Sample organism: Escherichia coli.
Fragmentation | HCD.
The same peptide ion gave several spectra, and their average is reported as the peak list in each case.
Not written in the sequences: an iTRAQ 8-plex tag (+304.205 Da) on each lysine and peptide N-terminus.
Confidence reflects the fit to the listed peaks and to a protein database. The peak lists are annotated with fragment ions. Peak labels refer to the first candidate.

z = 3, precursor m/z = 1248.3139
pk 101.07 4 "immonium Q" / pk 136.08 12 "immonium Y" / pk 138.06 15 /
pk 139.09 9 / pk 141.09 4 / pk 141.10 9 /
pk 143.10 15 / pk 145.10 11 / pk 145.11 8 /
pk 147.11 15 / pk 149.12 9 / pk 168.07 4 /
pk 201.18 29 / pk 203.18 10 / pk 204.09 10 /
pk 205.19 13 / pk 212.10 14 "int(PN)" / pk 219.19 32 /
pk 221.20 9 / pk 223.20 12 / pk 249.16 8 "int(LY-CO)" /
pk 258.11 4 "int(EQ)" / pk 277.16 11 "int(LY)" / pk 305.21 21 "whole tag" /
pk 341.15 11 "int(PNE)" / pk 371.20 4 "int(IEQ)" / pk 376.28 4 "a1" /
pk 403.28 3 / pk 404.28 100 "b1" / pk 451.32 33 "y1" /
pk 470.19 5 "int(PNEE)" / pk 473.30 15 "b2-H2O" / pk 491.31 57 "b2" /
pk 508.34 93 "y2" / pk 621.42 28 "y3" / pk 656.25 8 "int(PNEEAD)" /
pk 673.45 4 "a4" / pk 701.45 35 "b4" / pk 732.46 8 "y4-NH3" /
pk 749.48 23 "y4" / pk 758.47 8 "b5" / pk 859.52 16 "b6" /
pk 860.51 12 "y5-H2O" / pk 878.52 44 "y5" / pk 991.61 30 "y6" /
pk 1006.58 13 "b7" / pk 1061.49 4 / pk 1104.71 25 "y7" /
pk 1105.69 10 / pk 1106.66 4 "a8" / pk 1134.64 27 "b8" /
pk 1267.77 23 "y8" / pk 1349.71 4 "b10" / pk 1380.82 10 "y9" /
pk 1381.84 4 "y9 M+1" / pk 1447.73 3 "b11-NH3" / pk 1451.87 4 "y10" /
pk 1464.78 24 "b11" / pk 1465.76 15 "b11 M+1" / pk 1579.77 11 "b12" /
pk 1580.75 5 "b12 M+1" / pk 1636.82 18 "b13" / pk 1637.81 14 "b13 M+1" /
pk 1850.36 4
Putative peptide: VSPIGTFQNTDN[Deamidated]GPNEEADALYLIEQLGK
Chance of being right: 0.85
Other possibilities: VSPIGTFQN[Deamidated]TDNGPNEEADALYLIEQLGK (confidence 0.10)
Too few site-determining ions to place the modification firmly.
PTMs: deamidation on N12
Chemical formula: C151[13C]14H260N40[15N]2O56
Theoretical neutral mass: 3741.9199 Da
Bonds covered: 21 of 28
Source protein: N-ethylmaleimide reductase (nemA, P77258)
Location: 235-263